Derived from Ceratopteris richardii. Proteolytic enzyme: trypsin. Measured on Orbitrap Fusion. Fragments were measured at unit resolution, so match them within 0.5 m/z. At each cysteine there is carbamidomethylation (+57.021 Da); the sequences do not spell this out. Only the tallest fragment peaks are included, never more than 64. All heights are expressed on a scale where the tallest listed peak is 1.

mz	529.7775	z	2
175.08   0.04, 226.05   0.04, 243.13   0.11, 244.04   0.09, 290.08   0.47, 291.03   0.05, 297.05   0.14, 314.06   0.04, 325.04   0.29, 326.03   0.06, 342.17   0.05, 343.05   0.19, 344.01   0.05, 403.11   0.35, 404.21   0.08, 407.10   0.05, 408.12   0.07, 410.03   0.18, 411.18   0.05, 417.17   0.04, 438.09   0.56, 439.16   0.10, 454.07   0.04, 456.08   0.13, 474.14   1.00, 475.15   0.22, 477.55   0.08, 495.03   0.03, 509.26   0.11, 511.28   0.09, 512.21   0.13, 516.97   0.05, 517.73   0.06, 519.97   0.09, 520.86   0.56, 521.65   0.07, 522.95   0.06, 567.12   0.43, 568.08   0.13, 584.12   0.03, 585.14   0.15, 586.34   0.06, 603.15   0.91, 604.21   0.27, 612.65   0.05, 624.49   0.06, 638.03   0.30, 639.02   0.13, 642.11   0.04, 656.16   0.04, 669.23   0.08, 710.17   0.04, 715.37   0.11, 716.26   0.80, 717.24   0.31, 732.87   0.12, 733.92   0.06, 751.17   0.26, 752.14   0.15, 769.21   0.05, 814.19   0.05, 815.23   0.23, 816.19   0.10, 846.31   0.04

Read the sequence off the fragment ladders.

The neutral mass is 1057.540 Da for the 2+ precursor at m/z 529.7775.

The y ladder begins at 19.018 (water plus a proton) and is read from the C-terminus:
y1 175.08: +156.06 = R
y2 290.08: +115.00 = D
y3 403.11: +113.03 = L/I
y4 474.14: +71.03 = A
y5 603.15: +129.01 = E
y6 716.26: +113.11 = L/I
y7 815.23: +98.97 = V
End of the y ladder to MH+: 243.32 = a mass that would fit D + K/Q, or E + N, or G + W, or R + S

b series | from N-terminus | start H+ (1.007):
b 343.05: +342.04 = a mass that would fit R + W
b 456.08: +113.03 = L/I
b 585.14: +129.06 = E
b 656.16: +71.02 = A
b 769.21: +113.05 = L/I
Mass difference, last b ion to MH+ minus H2O: 271.33 = a mass that would fit D + R

Putting the steps together: <gap 243.32>VLEALDR. This is not a full sequence. L = Leu or Ile.

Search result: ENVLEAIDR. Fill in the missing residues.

The gap of 243.32 is EN, calculated 243.086.
Total: 1057.540 Da calculated, 1057.540 Da from the precursor.

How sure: 99%
Marked peaks: 175.08 y1 | 290.08 y2 | 403.11 y3 | 474.14 y4 | 603.15 y5 | 716.26 y6 | 815.23 y7 | 408.12 y7++ | 343.05 b3 | 456.08 b4 | 585.14 b5 | 656.16 b6 | 769.21 b7 | 226.05 b2-H2O | 325.04 b3-H2O | 438.09 b4-H2O | 567.12 b5-H2O | 520.86 parent-H2O++ | 404.21 y3 M+1 | 439.16 b4-H2O M+1 | 475.15 y4 M+1 | 568.08 b5-H2O M+1 | 586.34 b5 M+1 | 604.21 y5 M+1 | 717.24 y6 M+1 | 816.19 y7 M+1